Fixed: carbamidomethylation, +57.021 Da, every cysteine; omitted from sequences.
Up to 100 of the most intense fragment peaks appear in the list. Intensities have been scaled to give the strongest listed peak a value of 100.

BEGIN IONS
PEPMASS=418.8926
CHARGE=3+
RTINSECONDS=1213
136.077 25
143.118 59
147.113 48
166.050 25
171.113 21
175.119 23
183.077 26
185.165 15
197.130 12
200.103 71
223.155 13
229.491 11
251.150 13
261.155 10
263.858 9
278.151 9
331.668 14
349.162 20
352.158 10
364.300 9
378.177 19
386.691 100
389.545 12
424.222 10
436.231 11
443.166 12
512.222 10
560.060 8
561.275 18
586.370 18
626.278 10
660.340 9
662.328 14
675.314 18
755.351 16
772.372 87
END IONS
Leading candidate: AQLGLPNHYNK - almost certain
Chemical formula: C56H87N17O16 | Intensity explained: 68% | Backbone bonds with an ion: 7 of 10
Ion assignments:
ion	m/z
Imm-Y	136.077
internal-LG-CO	143.118
y1	147.113
internal-LG	171.113
b2-NH3	183.077
b2	200.103
y2	261.155
internal-PNH	349.162
y6-NH3^2	378.177
y6^2	386.691
y3	424.222
internal-PNHY	512.222
y4	561.275
y5	675.314
y6-NH3	755.351
y6	772.372

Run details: The study characterises S-adenosylmethionine synthetase (PfSAMS) of Plasmodium falciparum with a conditional knockdown and proximity-dependent biotin identification (BioID). Parasite lines expressing PfSAMS fused to GFP-BirA were biotin-labelled, and biotinylated proteins from schizonts or gametocytes were enriched on streptavidin and compared with controls to define the PfSAMS interaction network. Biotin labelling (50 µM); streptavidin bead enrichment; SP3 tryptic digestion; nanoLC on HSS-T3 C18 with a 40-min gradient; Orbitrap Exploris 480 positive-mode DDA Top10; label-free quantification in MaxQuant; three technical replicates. Recorded for this sample: organism: Plasmodium falciparum; strain: NF54; extract: streptavidin pull-down of biotinylated proteins; method: nanoLC-MS/MS Orbitrap Exploris 480 DDA positive mode. Digestion: trypsin. Fragment ions were generated by HCD.